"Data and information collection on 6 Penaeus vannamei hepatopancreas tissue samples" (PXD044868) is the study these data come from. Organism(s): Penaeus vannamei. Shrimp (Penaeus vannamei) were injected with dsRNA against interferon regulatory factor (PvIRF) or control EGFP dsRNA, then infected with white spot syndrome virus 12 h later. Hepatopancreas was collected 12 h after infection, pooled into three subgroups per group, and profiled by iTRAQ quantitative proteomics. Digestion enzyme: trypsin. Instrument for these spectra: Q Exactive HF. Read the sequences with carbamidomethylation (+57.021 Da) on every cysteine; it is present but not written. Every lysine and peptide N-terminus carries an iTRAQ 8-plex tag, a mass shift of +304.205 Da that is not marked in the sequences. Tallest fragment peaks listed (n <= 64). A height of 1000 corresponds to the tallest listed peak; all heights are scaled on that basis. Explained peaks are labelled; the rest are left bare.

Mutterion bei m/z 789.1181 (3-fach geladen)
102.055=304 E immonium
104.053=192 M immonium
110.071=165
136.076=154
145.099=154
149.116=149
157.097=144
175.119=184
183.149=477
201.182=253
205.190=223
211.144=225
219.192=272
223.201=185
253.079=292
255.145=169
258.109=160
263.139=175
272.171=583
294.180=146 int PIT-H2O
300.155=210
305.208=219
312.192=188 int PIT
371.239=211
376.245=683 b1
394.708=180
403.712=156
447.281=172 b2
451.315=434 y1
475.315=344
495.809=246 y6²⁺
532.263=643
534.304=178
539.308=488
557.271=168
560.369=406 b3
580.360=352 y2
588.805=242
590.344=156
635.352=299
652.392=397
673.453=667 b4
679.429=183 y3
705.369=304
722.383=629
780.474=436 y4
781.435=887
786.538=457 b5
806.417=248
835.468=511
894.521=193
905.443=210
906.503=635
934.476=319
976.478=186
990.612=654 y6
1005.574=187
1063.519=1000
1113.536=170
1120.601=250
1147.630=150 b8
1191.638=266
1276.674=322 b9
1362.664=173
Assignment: AALILMDDEVPITVEK
Confidence: 0.99
Modified residues: only the fixed ones
Formula: C92[13C]14H181N23[15N]2O32S
Precursor error: -4.7 ppm
Matched intensity: 30%
Backbone bonds with an ion: 12 of 15
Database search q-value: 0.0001
Protein: Large ribosomal subunit protein P1 (C7M84_013209, A0A423SWS8)
Organism: Penaeus vannamei
Precursor neutral mass: 2364.332 Da
Order taken from the database: M6-D8, P11-I12